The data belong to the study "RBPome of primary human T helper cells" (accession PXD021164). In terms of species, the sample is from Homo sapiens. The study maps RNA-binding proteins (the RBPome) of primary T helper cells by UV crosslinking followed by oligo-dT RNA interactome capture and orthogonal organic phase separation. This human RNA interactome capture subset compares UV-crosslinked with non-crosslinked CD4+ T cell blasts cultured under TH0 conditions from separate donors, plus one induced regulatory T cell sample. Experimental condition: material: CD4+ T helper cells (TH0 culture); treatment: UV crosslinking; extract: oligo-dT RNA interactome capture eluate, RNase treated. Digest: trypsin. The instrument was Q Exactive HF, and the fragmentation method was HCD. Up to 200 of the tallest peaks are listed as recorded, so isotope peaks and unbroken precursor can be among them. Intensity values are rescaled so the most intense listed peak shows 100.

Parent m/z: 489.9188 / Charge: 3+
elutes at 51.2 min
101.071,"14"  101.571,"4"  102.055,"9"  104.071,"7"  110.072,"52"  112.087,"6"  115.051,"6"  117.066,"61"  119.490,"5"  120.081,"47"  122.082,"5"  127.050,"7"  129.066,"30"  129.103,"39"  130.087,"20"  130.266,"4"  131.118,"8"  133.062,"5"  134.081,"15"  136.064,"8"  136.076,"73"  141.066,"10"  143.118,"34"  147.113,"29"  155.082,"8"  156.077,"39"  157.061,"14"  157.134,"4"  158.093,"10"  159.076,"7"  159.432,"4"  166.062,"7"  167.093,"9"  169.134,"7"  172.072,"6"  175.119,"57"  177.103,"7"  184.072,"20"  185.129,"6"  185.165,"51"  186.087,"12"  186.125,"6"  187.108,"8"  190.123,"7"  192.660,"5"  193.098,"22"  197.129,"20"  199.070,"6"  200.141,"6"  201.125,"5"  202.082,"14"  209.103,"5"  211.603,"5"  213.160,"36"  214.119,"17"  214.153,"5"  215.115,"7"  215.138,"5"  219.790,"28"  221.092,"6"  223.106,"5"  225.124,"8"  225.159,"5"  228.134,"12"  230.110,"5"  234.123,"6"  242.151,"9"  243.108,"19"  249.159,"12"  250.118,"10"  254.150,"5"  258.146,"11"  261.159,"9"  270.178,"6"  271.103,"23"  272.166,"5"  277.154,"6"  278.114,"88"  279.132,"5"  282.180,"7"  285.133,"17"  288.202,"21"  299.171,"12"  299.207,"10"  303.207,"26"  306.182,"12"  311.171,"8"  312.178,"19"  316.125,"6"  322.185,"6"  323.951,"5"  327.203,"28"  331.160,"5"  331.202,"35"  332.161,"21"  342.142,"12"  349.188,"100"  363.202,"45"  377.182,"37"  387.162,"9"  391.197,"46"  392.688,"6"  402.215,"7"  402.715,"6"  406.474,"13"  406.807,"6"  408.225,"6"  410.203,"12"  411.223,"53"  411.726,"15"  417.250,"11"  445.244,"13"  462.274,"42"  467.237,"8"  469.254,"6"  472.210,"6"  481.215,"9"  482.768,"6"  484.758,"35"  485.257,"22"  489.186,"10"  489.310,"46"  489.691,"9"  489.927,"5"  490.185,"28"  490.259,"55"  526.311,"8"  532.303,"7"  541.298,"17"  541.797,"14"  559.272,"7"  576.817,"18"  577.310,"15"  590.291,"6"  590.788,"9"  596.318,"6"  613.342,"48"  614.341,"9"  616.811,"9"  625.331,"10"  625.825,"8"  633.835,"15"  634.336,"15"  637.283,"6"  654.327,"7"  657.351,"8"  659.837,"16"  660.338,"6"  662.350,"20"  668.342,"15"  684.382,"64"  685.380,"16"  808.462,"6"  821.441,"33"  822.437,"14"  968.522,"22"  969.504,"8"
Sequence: [+57.0215]-SGNALFHASTLHR
Estimated confidence: strong
Other contenders: none close
Modifications: carbamidomethylation on the N-terminus
Chemical formula: C63H98N22O19
Mass error: -2.2 ppm
Matched intensity: 30%
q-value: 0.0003
Organism: Homo sapiens
Peak annotations: 110.07 imm. H; 112.09 imm. R-NH3; 117.07 a1+; 120.08 imm. F; 158.09 y1-NH3+; 175.12 y1+; 184.07 b2-H2O+; 202.08 b2+; 243.11 internal GNA; 299.17 internal NAL; 312.18 y2+; 316.13 b3+; 387.16 b4+; 392.69 b7++; 402.22 y7-H2O++; 402.72 y7-H2O++ isotope; 411.22 y7++; 411.73 y7++ isotope; 469.25 internal ALFH; 484.76 y8++; 485.26 y8++ isotope; 526.31 y4+; 541.30 y9++; 541.80 y9++ isotope; 576.82 y10++; 596.32 y5-NH3+; 613.34 y5+; 614.34 y5+ isotope; 625.33 y11-NH3++; 633.84 y11++; 634.34 y11++ isotope; 662.35 y12++; 684.38 y6+; 685.38 y6+ isotope; 821.44 y7+; 822.44 y7+ isotope